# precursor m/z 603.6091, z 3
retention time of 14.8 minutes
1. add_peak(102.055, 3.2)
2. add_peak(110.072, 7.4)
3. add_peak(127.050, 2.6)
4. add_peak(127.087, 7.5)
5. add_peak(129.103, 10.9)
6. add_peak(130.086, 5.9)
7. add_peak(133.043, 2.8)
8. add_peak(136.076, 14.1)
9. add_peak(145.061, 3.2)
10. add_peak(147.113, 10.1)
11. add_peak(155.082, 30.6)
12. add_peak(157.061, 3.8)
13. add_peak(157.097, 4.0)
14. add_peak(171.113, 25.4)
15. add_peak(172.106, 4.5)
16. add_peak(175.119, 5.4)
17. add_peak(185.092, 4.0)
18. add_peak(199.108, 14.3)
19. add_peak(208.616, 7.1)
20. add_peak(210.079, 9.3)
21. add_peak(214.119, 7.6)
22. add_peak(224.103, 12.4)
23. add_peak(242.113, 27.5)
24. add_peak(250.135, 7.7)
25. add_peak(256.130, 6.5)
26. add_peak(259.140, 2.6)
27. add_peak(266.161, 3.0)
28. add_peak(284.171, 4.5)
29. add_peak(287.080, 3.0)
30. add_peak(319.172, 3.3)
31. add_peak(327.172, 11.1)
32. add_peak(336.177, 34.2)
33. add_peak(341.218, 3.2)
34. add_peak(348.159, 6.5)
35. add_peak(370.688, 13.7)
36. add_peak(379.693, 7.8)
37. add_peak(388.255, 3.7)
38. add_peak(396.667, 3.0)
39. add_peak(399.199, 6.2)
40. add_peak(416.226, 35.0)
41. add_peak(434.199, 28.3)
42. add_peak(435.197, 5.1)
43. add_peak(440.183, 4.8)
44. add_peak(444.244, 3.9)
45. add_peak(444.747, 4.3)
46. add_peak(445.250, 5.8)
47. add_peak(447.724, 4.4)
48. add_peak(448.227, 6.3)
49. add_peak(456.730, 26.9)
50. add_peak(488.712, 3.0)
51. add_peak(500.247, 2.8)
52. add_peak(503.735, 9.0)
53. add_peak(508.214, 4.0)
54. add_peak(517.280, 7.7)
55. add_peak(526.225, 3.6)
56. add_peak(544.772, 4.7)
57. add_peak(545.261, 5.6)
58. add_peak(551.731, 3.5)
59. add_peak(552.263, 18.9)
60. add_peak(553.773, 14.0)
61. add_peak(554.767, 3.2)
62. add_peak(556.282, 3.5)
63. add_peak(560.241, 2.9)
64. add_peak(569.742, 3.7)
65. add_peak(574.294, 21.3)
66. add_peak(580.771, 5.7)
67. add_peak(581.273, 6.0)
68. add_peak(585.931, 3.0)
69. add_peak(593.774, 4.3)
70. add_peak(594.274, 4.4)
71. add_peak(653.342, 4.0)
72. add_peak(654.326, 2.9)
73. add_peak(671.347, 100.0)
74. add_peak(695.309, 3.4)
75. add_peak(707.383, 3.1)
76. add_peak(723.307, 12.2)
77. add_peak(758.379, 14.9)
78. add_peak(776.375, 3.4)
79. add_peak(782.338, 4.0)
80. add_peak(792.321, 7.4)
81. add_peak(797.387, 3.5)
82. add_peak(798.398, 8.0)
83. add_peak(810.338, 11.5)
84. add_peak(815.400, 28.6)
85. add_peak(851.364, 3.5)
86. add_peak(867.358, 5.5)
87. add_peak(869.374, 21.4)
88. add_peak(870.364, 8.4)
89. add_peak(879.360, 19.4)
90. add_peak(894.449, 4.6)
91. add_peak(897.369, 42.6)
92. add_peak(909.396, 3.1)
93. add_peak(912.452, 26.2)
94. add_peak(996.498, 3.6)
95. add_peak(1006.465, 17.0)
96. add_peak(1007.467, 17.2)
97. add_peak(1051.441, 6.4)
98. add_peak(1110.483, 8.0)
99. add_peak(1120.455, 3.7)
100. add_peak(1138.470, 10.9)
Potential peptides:
1. SGDRSGYSSPGSPGTPGSR (99%)
PTMs: none
Calculated monoisotopic mass: 1807.8085 Da
Error: -1.7 ppm
Bond coverage: 13 of 18
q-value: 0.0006
From protein: Microtubule-associated protein tau (MAPT, P10636)
Residues: 508-526
Taxon: Homo sapiens
Neutral mass: 1807.805 Da
Stretches of unproven order: S1-G2, D3-G6, G17-S18
Annotated peaks: 127.050 -> b2-H2O, 127.087 -> PG-CO internal, 136.076 -> Imm-Y, 145.061 -> b2, 155.082 -> PG internal, 157.097 -> SP-CO internal, 171.113 -> TP-CO internal, 175.119 -> y1, 185.092 -> SP internal, 199.108 -> TP internal, 208.616 -> y4^2, 224.103 -> SPG-H2O internal, 242.113 -> SPG internal, 250.135 -> y5-H2O^2, 256.130 -> PGT internal, 259.140 -> y5^2, 319.172 -> y3, 327.172 -> y7-H2O^2, 336.177 -> y7^2, 370.688 -> y8-H2O^2, 379.693 -> y8^2, 396.667 -> b8-H2O^2, 399.199 -> y4-NH3, 416.226 -> y4, 440.183 -> b9-H2O^2, 447.724 -> y10-H2O^2, 456.730 -> y10^2, 488.712 -> b10-H2O^2, 500.247 -> y11^2, 526.225 -> b11^2, 556.282 -> y6-H2O, 560.241 -> b6, 569.742 -> b12^2, 574.294 -> y6, 653.342 -> y7-H2O, 654.326 -> y7-NH3, 671.347 -> y7, 695.309 -> a7, 723.307 -> b7, 758.379 -> y8, 782.338 -> a8, 792.321 -> b8-H2O, 797.387 -> y9-H2O, 810.338 -> b8, 815.400 -> y9, 869.374 -> a9, 879.360 -> b9-H2O, 894.449 -> y10-H2O, 897.369 -> b9, 912.452 -> y10, 1051.441 -> b11, 1110.483 -> a12, 1120.455 -> b12-H2O, 1138.470 -> b12

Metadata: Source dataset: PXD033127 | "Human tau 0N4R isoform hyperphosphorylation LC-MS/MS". The sample under study is from Homo sapiens. Sample conditions: material: recombinant tau 0N4R protein; genotype: wild type tau; treatment: PKA then GSK-3beta phosphorylation. The enzyme used for digestion was trypsin. Mass spectrometer: Q Exactive.